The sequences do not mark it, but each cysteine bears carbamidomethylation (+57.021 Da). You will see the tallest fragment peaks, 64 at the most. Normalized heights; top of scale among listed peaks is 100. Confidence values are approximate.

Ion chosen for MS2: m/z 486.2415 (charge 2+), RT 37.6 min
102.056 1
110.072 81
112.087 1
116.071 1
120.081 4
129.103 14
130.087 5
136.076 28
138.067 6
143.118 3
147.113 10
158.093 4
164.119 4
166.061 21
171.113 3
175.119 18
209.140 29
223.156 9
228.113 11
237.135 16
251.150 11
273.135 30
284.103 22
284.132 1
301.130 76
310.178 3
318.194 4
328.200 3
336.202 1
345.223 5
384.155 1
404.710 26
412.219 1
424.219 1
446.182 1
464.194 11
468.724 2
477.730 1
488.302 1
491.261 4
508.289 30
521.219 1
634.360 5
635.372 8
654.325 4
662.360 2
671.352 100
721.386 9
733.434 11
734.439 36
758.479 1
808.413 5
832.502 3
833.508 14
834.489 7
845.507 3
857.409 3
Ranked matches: {"YHYYGLR": "85%", "YHYYGIR": "15%"}
Mass alone cannot separate the I and L versions.
Calculated mass: 970.4661 Da; Share of listed intensity explained: 61%; Bond coverage: 5 of 6; Precursor neutral mass: 970.468 Da; Stretches of unproven order: G5-L6
Peak annotations under the best match:
imm. H	110.072
imm. R-NH3	112.087
imm. Y	136.076
GL-CO internal	143.118
y1-NH3	158.093
GL internal	171.113
y1	175.119
a2	273.135
b2	301.130
y3-NH3	328.200
y3	345.223
YYG internal	384.155
y6 2+	404.710
b3-H2O	446.182
b3	464.194
p-NH3 2+	477.730
y4-NH3	491.261
y4	508.289
HYYG internal	521.219
y5-NH3	654.325
y5	671.352
y6	808.413

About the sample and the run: The biological material was derived from Homo sapiens. Experimental condition: material: cell line. Protease: trypsin. Fragmentation by HCD.